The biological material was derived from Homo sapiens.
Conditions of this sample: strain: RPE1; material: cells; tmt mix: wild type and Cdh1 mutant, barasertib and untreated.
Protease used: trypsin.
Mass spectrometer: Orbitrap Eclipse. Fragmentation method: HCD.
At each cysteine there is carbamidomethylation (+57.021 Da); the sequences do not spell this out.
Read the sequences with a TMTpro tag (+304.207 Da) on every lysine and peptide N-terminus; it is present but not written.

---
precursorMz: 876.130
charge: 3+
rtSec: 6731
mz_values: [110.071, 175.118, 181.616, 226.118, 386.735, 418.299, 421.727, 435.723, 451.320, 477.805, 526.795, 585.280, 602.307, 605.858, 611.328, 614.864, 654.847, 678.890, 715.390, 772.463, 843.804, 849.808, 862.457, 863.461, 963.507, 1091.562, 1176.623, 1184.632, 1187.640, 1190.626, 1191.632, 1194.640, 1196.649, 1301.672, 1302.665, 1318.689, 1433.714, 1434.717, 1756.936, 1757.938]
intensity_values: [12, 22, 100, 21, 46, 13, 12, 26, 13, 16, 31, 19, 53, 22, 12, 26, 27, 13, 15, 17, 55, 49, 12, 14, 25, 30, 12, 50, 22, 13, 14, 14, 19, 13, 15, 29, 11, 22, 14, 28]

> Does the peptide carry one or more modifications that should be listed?
Yes. Modification entry: phosphorylation on S4.

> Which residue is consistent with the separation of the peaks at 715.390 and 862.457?
A residue mass of 147.068, that of phenylalanine (F), matches the observed gap of 147.067.

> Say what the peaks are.
602.31 is y5+ | 386.74 is b4-H3PO4++ | 1091.56 is y9+ | 1318.69 is y11+ | 1757.94 is y15+ iso1 | 654.85 is b8++ | 435.72 is b4++ | 963.51 is y8+ | 605.86 is b8-H3PO4++ | 175.12 is y1+ | 226.12 is internal PQ | 585.28 is y5-NH3+ | 772.46 is b4-H3PO4+ | 715.39 is y6+ | 1302.67 is y11-NH3+ iso1 | 1756.94 is y15+ | 1191.63 is y10+ iso1 | 418.30 is b1+ | 1301.67 is y11-NH3+ | 1190.63 is y10+ | 1176.62 is b7-NH3+ | 862.46 is y7+ | 1433.71 is y12+

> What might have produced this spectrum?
{"IERS[Phospho]PLLDQVQTFLPQMAR": "almost certain, 99%"}

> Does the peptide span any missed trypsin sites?
The missed-cleavage count is 1, with no cut after R3.

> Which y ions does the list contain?
y1, y5, y6, y7, y8, y9, y10, y11, y12 and y15.

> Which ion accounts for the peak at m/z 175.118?
The ion y1+ accounts for m/z 175.118: the last residue (R), charge 1+.